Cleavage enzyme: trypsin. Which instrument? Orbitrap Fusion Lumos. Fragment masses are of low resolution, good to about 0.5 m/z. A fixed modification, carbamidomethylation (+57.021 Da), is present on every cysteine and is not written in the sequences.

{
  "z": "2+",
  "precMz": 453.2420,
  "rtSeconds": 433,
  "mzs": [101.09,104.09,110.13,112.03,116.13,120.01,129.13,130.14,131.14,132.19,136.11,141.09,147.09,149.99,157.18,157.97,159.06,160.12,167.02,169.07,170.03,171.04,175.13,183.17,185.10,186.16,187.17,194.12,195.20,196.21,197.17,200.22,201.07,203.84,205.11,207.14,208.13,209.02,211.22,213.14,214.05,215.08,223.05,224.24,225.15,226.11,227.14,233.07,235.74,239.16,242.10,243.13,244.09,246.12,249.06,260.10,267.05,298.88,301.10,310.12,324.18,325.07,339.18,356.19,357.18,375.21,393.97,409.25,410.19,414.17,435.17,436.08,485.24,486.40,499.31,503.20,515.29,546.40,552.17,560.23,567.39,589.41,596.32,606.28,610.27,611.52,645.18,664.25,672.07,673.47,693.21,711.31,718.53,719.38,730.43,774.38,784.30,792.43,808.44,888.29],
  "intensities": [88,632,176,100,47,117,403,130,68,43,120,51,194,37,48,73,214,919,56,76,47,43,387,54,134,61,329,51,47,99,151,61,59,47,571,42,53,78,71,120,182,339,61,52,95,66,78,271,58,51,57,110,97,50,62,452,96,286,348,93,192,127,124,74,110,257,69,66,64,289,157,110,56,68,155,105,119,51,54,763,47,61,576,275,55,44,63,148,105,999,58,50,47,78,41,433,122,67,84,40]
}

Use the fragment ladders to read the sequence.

The precursor, m/z 453.2420 with charge state 2+, has neutral mass 904.469 Da.

y ions read from the C-terminal end; the starting point is water plus a proton (19.018):
y1 147.09: +128.07 = K/Q
y2 260.10: +113.01 = L/I
y3 375.21: +115.11 = D
y4 503.20: +127.99 = K/Q
y5 560.23: +57.03 = G
y6 673.47: +113.24 = L/I
y7 774.38: +100.91 = T
The last y ion falls 131.10 short of MH+, which corresponds to M

The peptide comes out as MTLGQDLK, calculated mass 904.469 Da. These steps cannot tell L from I or K from Q.

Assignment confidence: 99%
Peak assignments:
- y1, 147.09
- y2, 260.10
- y3, 375.21
- y4, 503.20
- y5, 560.23
- y6, 673.47
- y7, 774.38
- b2, 233.07
- y1-H2O, 129.13
- y3-H2O, 357.18
- y4-H2O, 485.24
- b2-H2O, 215.08
- a2, 205.11
- y2-NH3 or y4-H2O(2+), 243.13